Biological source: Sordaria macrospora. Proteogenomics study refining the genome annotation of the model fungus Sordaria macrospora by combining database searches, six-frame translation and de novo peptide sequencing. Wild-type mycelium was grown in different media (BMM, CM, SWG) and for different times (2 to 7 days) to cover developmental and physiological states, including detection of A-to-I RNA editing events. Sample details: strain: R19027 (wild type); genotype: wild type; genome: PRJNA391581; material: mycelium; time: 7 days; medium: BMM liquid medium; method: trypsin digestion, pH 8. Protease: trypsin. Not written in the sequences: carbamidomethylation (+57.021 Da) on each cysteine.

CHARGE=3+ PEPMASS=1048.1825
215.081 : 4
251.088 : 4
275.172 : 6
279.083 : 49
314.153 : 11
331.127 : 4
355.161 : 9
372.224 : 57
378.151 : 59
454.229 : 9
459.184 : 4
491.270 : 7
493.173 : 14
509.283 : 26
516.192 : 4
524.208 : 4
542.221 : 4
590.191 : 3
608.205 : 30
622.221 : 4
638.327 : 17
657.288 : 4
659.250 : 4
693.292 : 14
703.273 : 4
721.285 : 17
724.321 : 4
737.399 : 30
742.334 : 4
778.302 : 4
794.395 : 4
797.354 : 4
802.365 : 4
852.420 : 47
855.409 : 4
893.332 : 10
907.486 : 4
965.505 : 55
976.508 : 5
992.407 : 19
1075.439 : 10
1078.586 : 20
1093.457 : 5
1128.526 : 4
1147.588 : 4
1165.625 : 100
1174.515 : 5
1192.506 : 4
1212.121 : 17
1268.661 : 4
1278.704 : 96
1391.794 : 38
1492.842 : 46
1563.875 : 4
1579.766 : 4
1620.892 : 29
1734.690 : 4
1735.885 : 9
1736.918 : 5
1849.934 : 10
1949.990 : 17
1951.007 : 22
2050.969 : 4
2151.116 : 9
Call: M[+15.9949]MVDDIGDVTVTNDGATILSLLDVEHPAGK
Reliability: more likely than not
Competing matches: MM[+15.9949]VDDIGDVTVTNDGATILSLLDVEHPAGK (less likely)
Source protein: T-complex protein 1 subunit alpha (SMACR_01159, A0A8S8ZE46) | Species: Sordaria macrospora | Precursor neutral mass: 3141.526 Da
Ions assigned (first sequence): 251.088 -> a2+ | 275.172 -> y3+ | 279.083 -> b2+ | 314.153 -> b3-CH4SO+ | 331.127 -> int. TND | 372.224 -> y4+ | 378.151 -> b3+ | 493.173 -> b4+ | 509.283 -> y5+ | 590.191 -> b5-H2O+ | 608.205 -> b5+ | 638.327 -> y6+ | 657.288 -> b6-CH4SO+ | 693.292 -> a6+ | 703.273 -> b6-H2O+ | 721.285 -> b6+ | 737.399 -> y7+ | 778.302 -> b7+ | 852.420 -> y8+ | 893.332 -> b8+ | 965.505 -> y9+ | 992.407 -> b9+ | 1075.439 -> b10-H2O+ | 1078.586 -> y10+ | 1093.457 -> b10+ | 1128.526 -> b11-CH4SO+ | 1165.625 -> y11+ | 1174.515 -> b11-H2O+ | 1192.506 -> b11+ | 1278.704 -> y12+ | 1391.794 -> y13+ | 1492.842 -> y14+ | 1563.875 -> y15+ | 1620.892 -> y16+ | 1951.007 -> y19+ | 2151.116 -> y21+